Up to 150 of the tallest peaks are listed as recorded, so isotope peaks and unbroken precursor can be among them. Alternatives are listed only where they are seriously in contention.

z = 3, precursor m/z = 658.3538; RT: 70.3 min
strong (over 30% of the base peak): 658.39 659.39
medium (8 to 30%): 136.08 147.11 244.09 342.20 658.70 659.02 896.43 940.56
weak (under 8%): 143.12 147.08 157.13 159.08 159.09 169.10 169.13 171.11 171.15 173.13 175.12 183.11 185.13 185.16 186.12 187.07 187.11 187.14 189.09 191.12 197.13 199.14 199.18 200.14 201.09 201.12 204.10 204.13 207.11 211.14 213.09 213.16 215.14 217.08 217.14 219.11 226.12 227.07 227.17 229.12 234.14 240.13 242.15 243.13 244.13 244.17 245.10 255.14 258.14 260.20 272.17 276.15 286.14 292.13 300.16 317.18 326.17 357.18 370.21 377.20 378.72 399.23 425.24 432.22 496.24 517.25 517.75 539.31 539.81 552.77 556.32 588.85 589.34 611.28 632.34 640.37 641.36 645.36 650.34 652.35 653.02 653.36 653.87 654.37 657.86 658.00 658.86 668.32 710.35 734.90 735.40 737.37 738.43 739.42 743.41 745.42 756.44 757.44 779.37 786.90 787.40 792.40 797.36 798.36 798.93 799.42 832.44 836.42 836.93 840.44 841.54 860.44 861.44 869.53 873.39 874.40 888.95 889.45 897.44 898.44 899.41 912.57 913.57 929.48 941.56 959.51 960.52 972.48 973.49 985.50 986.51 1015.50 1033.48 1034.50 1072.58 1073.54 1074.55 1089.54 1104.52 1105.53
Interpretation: QRGITISIAHVEYQTEK, confident
Mods: none
Formula: C86H141N25O28
Explained intensity: 28%
Bond coverage: 11 of 16
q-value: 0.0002
Observed mass: 1972.040 Da
Residues whose order the peaks leave open: Q1-T5, I6-S7
Peak identities: 136.08: imm(Y), 147.11: y1, 244.13: y4-H2O(2+), 258.14: y2-H2O, 276.15: y2, 370.21: b7-NH3(2+), 377.20: y3, 378.72: b7(2+), 517.25: y8(2+), 517.75: y8(2+)+i, 539.31: b10(2+), 539.81: b10(2+)+i, 552.77: y9(2+), 556.32: b5, 588.85: b11(2+), 589.34: b11(2+)+i, 652.35: precursor-H2O(3+), 653.36: b12(2+), 653.87: b12(2+)+i, 654.37: b12(2+)+2i, 668.32: y5, 734.90: b13(2+), 735.40: b13(2+)+i, 738.43: b7-H2O, 739.42: b7-NH3, 756.44: b7, 757.44: b7+i, 779.37: y6-H2O, 797.36: y6, 798.36: y6+i, 798.93: b14(2+), 836.42: y15-NH3(2+), 840.44: b15-H2O(2+), 869.53: b8, 896.43: y7, 897.44: y7+i, 898.44: y7+2i, 940.56: b9, 941.56: b9+i, 1015.50: y8-H2O, 1033.48: y8, 1034.50: y8+i, 1104.52: y9, 1105.53: y9+i

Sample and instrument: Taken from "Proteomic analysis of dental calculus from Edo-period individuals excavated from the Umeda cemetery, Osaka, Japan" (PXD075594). The sample: organism: Homo sapiens; material: dental calculus (archaeological). Cleaved with trypsin. Instrument: Q Exactive Plus (fragmentation by HCD).